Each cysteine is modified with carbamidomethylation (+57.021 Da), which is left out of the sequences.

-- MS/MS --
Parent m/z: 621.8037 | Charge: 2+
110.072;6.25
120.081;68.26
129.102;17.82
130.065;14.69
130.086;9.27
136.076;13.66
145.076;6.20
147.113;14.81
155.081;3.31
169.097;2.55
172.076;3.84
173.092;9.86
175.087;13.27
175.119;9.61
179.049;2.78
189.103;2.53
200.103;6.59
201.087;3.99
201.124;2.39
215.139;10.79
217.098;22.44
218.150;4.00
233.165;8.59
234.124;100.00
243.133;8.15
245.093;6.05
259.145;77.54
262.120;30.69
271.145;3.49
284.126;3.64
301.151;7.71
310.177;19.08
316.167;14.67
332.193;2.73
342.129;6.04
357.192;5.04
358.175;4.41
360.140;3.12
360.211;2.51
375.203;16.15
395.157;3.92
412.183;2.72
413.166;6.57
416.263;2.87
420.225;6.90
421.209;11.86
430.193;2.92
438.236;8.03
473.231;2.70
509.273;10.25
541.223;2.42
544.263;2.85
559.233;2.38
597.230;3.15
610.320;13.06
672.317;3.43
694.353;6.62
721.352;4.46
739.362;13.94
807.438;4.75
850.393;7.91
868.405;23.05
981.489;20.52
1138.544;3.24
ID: NFLEETAQYK
Estimated confidence: very high, 99%
Mods: none | Calculated mass: 1241.5928 Da | Precursor error: +0.0 ppm | Intensity explained: 65% | Backbone bonds with an ion: 8 of 9 | Order not fixed by the main ion series: N1-F2
Peak labels:
  147.11 y(1)
  310.18 y(2)
  438.24 y(3)
  509.27 y(4)
  610.32 y(5)
  739.36 y(6)
  868.41 y(7)
  981.49 y(8)
  262.12 b(2)
  375.20 b(3)
  129.10 y(1)-H2O
  130.09 y(1)-NH3
  420.23 y(3)-H2O
  421.21 y(3)-NH3
  721.35 y(6)-H2O
  850.39 y(7)-H2O
  245.09 b(2)-NH3
  357.19 b(3)-H2O
  358.18 b(3)-NH3
  234.12 a(2)
  155.08 int TA-H2O
  173.09 int TA
  200.10 int AQ
  215.14 int LE-CO
  243.13 int LE
  301.15 int TAQ
  342.13 int EET-H2O
  360.14 int EET
  430.19 int ETAQ
  120.08 F immonium
  136.08 Y immonium

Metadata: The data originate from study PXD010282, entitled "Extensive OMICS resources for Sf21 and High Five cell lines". Organisms in this study: Spodoptera frugiperda and Trichoplusia ni. Sample conditions: strain: Sf21; material: cells; extract: tryptic peptides, high pH reversed-phase prefractionated; method: MaxQuant Andromeda peak list, HCD FTMS. Proteins were proteolysed with trypsin. Fragments with a clear isotope pattern were recalculated as singly charged ions.